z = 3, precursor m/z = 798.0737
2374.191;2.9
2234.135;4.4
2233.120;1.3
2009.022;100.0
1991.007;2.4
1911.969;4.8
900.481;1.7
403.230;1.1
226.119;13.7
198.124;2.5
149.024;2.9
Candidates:
1) GTPQPPASETPSKDVTPEAVQQK (confidence 0.60)
2) something unlisted (confidence 0.40)
Fragment assignments:
403.23 → y3
900.48 → y8
1911.97 → y18
2009.02 → y19
2234.14 → y21
1991.01 → y19-H2O
198.12 → internal PQ-CO
226.12 → internal PQ

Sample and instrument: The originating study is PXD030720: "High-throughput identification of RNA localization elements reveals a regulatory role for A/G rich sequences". The sample under study is from Mus musculus. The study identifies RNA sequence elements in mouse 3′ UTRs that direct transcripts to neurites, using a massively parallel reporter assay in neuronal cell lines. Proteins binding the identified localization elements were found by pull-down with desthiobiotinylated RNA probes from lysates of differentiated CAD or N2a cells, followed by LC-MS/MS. Conditions of this sample: material: RNA pull-down eluate from differentiated neuronal cell lysate; extract: desthiobiotinylated RNA affinity purification. Proteins were subjected to digestion with trypsin. Tandem mass spectra were obtained on Q Exactive HF. Multiply charged fragments may be listed at their singly charged m/z, since the data were charge-deconvoluted.